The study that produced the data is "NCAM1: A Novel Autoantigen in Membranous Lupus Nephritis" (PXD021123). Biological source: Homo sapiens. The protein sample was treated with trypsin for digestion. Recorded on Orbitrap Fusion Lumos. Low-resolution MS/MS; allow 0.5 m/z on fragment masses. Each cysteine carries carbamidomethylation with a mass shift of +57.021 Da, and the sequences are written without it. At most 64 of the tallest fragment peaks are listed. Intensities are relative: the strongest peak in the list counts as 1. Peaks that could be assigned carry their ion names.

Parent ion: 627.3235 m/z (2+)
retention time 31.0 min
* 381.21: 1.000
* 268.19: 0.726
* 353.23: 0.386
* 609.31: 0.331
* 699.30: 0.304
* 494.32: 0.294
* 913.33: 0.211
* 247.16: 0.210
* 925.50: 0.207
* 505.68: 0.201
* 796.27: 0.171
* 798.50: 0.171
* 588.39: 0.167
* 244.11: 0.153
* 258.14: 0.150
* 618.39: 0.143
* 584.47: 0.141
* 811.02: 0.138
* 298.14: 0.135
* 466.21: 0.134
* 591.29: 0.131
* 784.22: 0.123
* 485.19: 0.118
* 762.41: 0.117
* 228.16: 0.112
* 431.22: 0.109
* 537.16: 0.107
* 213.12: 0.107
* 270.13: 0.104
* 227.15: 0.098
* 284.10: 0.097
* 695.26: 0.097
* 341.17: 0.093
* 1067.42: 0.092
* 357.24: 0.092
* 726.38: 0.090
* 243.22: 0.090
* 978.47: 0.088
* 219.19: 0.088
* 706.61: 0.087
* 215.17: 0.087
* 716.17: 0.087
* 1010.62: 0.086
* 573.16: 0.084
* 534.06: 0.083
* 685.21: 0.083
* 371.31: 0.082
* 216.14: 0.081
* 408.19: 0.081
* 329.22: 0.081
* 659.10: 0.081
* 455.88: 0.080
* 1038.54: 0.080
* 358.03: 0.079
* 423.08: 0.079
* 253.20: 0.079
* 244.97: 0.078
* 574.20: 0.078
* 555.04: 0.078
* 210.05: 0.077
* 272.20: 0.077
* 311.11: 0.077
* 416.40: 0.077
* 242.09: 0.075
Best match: no reliable match